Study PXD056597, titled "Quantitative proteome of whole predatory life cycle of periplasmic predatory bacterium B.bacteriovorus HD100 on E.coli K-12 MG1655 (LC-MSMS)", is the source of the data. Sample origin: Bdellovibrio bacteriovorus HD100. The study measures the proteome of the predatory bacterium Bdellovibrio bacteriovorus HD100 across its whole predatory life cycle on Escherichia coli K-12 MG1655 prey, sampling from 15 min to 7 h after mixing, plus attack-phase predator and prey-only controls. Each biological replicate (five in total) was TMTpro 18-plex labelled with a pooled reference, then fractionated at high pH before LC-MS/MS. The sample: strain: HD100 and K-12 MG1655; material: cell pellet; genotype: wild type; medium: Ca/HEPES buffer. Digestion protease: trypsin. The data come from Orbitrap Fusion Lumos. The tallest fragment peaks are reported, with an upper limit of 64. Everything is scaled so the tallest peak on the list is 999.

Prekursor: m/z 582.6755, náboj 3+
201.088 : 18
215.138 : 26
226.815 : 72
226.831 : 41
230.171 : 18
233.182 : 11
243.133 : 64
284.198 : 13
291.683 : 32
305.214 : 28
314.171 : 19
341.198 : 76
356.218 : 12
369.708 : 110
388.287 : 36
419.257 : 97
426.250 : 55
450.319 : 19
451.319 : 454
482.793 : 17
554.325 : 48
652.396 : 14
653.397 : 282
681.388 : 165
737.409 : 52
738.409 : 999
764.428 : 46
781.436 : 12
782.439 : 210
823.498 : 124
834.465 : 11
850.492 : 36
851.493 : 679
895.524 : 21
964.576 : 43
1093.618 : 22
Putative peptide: (+304.21)-NYVGLIEAMK(+304.21)
Est. probability: 99%
Other contenders: none found
Elemental formula: C67[13C]14H134N14[15N]4O21S
Calculated monoisotopic mass: 1745.0043 Da
Precursor error: +0.2 ppm
Share of listed intensity explained: 86%
Cleavages seen: 8 of 9
Organism: Bdellovibrio bacteriovorus
Neutral mass: 1745.005 Da
Stretches of unproven order: Y2-V3
Peak identities: b4 = 738.41 | b5 = 851.49 | y1 = 451.32 | y3 = 653.40 | y4 = 782.44 | b3 = 681.39 | a5 = 823.50 | b1 = 419.26 | int. IE = 243.13 | a2 = 554.33 | y4-H2O = 764.43 | b6 = 964.58 | y2++ = 291.68 | whole tag = 305.21 | int. IE-CO = 215.14 | b7 = 1093.62 | y5 = 895.52 | int. IEA = 314.17 | int. EA = 201.09 | int. GLI = 284.20 | int. LIE = 356.22 | b5-NH3 = 834.47